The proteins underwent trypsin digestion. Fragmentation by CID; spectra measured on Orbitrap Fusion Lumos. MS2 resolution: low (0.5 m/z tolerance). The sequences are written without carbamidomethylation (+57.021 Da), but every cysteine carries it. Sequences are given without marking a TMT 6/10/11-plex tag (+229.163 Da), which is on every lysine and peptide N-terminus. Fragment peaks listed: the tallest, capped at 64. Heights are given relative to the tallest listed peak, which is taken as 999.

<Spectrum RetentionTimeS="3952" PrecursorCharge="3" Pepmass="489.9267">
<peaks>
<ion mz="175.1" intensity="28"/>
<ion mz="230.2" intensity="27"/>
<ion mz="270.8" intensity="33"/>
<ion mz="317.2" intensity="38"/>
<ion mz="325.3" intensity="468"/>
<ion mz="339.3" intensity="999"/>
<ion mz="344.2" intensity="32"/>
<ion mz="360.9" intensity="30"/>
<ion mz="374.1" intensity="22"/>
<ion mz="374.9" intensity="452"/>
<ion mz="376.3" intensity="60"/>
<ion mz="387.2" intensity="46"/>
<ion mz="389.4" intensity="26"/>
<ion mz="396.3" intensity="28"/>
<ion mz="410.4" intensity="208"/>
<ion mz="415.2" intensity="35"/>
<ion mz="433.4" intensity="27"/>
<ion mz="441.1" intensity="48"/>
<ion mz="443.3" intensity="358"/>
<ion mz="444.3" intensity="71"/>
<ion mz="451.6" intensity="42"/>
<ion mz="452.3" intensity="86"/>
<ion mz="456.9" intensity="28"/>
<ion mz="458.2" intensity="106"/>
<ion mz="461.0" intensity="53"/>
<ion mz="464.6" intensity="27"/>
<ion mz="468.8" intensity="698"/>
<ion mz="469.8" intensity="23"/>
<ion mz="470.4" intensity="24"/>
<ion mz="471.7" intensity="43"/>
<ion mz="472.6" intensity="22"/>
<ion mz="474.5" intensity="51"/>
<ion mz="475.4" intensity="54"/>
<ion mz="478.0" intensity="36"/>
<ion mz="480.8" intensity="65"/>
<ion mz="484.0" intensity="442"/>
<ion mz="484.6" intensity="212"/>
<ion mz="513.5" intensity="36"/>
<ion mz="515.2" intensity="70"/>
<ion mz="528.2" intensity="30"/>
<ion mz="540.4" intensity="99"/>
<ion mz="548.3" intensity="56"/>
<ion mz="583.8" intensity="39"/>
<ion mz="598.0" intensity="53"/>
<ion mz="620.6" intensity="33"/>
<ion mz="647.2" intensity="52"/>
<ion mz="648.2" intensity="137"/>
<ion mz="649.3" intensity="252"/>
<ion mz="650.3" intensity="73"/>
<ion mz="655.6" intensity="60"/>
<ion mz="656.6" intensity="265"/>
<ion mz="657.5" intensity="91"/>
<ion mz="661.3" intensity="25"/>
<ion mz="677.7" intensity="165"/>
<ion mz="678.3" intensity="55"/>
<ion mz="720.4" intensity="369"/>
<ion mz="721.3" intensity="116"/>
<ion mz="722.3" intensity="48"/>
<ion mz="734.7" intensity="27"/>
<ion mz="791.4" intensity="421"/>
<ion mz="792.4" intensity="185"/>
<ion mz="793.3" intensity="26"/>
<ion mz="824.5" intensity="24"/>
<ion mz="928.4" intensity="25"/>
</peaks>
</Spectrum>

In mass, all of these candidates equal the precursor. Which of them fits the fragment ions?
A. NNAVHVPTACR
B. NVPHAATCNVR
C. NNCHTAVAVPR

NVPHAATCNVR, labeled B. Count the b and y ions that match: 6 for A, 21 for B and 7 for C.

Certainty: 0.99
Marked peaks: 175.1: y1; 325.3: y5++; 339.3: b4++; 344.2: b1; 360.9: y6++; 374.9: b5++; 396.3: y7++; 410.4: b6++; 443.3: b2; 444.3: b2 M+1; 484.0: parent-H2O+++; 540.4: b3; 548.3: y4; 598.0: b9++; 649.3: y5; 650.3: y5 M+1; 720.4: y6; 721.3: y6 M+1; 791.4: y7; 792.4: y7 M+1; 928.4: y8